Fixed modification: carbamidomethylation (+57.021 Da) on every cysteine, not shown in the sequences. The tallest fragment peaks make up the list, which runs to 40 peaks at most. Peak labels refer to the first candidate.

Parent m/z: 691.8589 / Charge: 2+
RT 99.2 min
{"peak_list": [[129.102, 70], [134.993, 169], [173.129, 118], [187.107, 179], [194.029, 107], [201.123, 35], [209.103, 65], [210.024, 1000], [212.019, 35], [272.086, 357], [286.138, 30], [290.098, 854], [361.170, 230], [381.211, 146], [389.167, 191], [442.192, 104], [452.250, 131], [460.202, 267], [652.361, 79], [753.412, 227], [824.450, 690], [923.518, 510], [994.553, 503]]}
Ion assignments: 381.21 = y3 +YAK | 452.25 = y4 +A | 652.36 = y6 +TV | 753.41 = y7 +T | 824.45 = y8 +A | 923.52 = y9 +V | 994.55 = y10 +A | 290.10 = b3 +SSD | 389.17 = b4 +V | 460.20 = b5 +A | 129.10 = y1-18 | 201.12 = y2-17 | 272.09 = b3-18 | 442.19 = b5-18 | 361.17 = a4 | 286.14 = internal DVA
Suggested sequence: SSDVAVATTVAYAK, 0.99
PTMs: none
Precursor mass error: -4.1 ppm
Explained intensity: 73%
Bonds covered: 8 of 13
Taxon: Pseudomonas putida
Observed mass: 1381.703 Da

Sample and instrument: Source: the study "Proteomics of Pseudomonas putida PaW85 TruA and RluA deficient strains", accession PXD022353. Source organism: Pseudomonas putida KT2440. Experimental condition: strain: PaW85 (KT2440 isogenic); material: whole cells; genotype: rluA deletion; medium: M9 glucose + casamino acids; time: mid-log phase. Peptides were generated by digestion with trypsin. Acquisition was done on LTQ Orbitrap XL.